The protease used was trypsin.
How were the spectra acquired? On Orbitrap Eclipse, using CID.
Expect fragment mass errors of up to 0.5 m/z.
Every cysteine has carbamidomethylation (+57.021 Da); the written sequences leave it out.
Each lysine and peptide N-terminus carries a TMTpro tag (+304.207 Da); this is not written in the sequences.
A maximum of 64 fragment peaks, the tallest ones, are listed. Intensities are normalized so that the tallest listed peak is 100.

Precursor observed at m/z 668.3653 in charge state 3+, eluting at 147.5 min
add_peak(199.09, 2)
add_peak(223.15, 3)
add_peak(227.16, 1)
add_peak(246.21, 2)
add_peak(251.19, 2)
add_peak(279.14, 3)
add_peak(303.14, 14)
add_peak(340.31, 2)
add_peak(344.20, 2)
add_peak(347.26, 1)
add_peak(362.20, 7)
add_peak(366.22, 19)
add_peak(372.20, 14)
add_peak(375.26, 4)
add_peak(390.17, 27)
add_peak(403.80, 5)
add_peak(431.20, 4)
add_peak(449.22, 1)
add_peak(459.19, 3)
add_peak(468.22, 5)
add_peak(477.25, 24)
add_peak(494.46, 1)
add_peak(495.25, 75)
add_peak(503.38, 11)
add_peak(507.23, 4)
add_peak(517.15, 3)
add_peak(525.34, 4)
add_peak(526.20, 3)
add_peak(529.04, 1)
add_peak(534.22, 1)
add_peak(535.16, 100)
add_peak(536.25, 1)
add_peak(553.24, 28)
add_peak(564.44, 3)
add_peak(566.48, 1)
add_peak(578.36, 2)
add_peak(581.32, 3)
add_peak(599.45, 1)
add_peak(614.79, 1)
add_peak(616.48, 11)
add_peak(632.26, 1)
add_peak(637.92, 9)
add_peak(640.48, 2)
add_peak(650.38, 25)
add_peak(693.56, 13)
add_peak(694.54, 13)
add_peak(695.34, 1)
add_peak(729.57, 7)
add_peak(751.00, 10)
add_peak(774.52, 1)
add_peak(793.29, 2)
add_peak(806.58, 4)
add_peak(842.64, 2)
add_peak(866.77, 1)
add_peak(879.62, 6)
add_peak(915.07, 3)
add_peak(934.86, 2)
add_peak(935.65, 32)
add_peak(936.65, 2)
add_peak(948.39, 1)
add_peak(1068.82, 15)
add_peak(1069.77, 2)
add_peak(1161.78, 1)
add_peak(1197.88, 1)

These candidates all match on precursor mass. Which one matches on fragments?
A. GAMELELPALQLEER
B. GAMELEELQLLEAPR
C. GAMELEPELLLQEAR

GAMELEPELLLQEAR, listed as C.

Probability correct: 99%
Peak labels: 375.26 (y3), 503.38 (y4), 616.48 (y5), 729.57 (y6), 842.64 (y7), 1068.82 (y9), 535.16 (y9^2+), 564.44 (b3), 693.56 (b4), 806.58 (b5), 935.65 (b6), 517.15 (b7^2+), 581.32 (b8^2+), 637.92 (b9^2+), 751.00 (b11^2+), 879.62 (b13^2+), 915.07 (b14^2+), 936.65 (b6 M+1), 1069.77 (y9 M+1)